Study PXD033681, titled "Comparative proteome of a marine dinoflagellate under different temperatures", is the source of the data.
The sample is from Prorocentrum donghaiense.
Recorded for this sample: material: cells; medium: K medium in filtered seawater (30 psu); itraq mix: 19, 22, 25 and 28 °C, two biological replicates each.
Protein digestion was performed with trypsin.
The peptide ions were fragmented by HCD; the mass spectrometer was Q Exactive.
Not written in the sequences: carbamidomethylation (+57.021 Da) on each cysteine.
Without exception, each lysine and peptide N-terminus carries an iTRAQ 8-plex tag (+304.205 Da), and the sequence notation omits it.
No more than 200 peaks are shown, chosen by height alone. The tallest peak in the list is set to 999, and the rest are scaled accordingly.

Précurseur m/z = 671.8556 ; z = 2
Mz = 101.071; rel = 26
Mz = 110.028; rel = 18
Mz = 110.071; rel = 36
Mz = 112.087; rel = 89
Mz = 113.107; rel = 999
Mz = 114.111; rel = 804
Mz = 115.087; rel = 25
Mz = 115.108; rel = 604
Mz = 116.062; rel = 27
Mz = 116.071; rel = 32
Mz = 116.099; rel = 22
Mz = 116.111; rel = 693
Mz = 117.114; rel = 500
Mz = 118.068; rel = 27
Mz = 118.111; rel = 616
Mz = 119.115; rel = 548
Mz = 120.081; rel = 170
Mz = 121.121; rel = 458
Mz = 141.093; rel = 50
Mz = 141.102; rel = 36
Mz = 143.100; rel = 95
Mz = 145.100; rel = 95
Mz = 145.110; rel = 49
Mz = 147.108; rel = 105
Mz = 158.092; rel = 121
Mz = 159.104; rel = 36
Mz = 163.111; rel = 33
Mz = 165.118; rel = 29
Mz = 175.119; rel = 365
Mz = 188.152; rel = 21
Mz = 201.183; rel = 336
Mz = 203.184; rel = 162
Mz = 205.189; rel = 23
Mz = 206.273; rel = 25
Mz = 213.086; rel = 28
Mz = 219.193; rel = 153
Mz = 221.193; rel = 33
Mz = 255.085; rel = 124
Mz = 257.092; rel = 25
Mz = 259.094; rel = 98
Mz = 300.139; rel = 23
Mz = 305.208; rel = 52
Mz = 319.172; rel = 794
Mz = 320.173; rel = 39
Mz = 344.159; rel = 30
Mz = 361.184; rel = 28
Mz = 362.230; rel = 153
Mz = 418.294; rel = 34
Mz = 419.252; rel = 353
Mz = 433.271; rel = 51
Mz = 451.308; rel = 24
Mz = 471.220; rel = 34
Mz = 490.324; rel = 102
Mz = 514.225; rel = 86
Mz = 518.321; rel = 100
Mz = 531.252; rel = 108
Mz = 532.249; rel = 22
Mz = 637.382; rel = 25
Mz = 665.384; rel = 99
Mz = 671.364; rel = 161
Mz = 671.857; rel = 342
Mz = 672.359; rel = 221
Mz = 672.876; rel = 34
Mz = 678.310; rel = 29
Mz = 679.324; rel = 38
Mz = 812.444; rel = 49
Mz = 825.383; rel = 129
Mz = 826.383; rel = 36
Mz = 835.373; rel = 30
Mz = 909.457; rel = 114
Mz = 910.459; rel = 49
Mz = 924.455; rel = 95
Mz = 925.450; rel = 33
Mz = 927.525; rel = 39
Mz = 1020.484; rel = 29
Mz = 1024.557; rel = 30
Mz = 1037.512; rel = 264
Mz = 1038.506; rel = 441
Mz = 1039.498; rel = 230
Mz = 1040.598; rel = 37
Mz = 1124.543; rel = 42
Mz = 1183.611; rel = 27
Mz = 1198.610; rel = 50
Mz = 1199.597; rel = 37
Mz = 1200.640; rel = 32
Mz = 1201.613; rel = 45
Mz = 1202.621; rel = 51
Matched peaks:
112.09	R-NH3 immonium
113.11	tag reporter
114.11	tag reporter
115.11	tag reporter
116.11	tag reporter
117.11	tag reporter
118.11	tag reporter
119.12	tag reporter
121.12	tag reporter
158.09	y1-NH3
175.12	y1
213.09	internal-PD
319.17	y3
320.17	y3 M+1
419.25	b1
490.32	a2
514.23	y5-NH3
518.32	b2
531.25	y5
665.38	b3
671.86	precursor^2
672.36	precursor^2 M+1
678.31	y6
812.44	b4
825.38	y7
826.38	y7 M+1
924.46	y8
925.45	y8 M+1
1024.56	b6
Suggested sequence: NVFFPDGSR [99%]
Chemical formula: C54[13C]7H91N16[15N]O17; Theoretical neutral mass: 1341.6984 Da; Mass error: -1.3 ppm; Bond coverage: 6 of 8; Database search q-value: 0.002; Neutral mass: 1341.697 Da; Order not fixed by the main ion series: P5-D6, G7-S8